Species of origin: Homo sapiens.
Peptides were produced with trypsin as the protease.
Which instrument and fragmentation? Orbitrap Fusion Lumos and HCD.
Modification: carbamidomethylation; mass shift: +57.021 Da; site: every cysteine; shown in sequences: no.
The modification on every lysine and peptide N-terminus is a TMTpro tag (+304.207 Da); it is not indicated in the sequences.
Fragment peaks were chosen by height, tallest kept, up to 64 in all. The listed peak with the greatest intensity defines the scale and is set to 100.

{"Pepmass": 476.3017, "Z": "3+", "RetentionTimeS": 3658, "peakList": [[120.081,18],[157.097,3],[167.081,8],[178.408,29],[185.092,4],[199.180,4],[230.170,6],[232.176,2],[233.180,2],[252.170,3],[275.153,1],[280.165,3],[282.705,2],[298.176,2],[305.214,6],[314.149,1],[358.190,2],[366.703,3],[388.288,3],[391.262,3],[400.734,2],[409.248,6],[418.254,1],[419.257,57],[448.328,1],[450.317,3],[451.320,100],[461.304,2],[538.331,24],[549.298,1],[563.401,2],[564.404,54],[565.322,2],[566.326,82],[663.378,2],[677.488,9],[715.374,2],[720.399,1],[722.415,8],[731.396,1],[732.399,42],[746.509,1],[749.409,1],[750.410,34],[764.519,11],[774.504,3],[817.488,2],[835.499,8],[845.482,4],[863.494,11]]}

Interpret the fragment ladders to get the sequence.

The precursor ion at m/z 476.3017 carries charge 3+, so its neutral mass is 1425.883 Da.

y ions in order from the C-terminus, measured from water plus a proton (19.018):
y1 451.320: +432.302 = K(+304.21)
y2 564.404: +113.084 = L/I
y3 677.488: +113.084 = L/I
y4 764.519: +87.031 = S
Difference between MH+ and the last y ion: 662.37 = a gap of unknown composition

b ions in order from the N-terminus, measured from a proton (1.007):
b1 419.257: +418.250 = N with the terminal +304.21
b2 566.326: +147.069 = F
b3 663.378: +97.052 = P
b4 750.410: +87.032 = S
b5 863.494: +113.084 = L/I
Mass difference, last b ion to MH+ minus H2O: 545.39 = maybe K(+304.21) + L/I; order not shown

Assigned peptide NFPSLIK, theoretical mass 1425.884 Da. The masses do not tell L from I, so that choice is not read from the ladders.

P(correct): 99%
Peaks accounted for: y1 451.32 | y2 564.40 | y2(2+) 282.71 | y3 677.49 | y4 764.52 | b1 419.26 | b2 566.33 | b3 663.38 | b4 750.41 | b5 863.49 | y4-H2O 746.51 | b2-NH3 549.30 | b4-H2O 732.40 | b5-H2O 845.48 | a1 391.26 | a2 538.33 | a4 722.42 | a5 835.50 | int(PS-CO) 157.10 | int(PS-H2O) 167.08 | int(PS) 185.09 | int(PSL-H2O) 280.17 | int(PSL) 298.18 | imm(F) 120.08 | cleaved tag 305.21